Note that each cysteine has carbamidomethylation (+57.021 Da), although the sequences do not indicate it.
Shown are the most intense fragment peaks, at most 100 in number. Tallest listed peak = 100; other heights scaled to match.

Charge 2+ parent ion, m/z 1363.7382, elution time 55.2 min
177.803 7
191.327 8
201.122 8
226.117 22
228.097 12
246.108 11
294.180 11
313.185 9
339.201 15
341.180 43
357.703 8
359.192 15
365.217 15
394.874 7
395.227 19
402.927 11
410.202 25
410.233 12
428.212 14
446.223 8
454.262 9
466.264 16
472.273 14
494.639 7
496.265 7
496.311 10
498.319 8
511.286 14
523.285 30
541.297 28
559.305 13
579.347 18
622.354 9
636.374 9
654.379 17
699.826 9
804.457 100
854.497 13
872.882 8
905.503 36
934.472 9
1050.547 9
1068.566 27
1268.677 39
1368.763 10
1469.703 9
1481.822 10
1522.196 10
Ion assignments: 201.122 (internal SI), 226.117 (internal PQ), 228.097 (b3-18), 246.108 (b3), 294.180 (y2), 313.185 (internal QLA), 339.201 (internal PQL), 341.180 (b4-18), 359.192 (b4), 395.227 (y3), 454.262 (b5-18), 466.264 (y4), 472.273 (b5), 511.286 (internal PQLAT), 541.297 (b6-18), 559.305 (b6), 579.347 (y5), 654.379 (b7-18), 804.457 (y7), 854.497 (b9-18), 905.503 (y8), 1050.547 (y9-18), 1068.566 (y9), 1268.677 (y11)
Peptide call: SASIISLVTASTDLVSLYTPQLATFK
Confidence in the match: very likely, 90%
Not ruled out: none
Modified residues: none
Molecular formula: C124H204N28O40
Explained intensity: 67%
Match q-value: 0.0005
Protein: Uncharacterized protein (Fjoh_5040, A5F9T6)
Precursor neutral mass: 2725.462 Da
Peptide ends: one end was not made by the enzyme
Stretches of unproven order: S1-S3, L7-V15, S16-L17, P20-Q21, F25-K26

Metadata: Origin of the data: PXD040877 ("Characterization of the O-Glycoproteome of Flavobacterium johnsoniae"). Organism of origin: Flavobacterium johnsoniae UW101. The sample: strain: UW101; material: soluble fraction; extract: SDS-PAGE gel bands, trypsin digest. Digested with trypsin. Acquired on Orbitrap Fusion Lumos.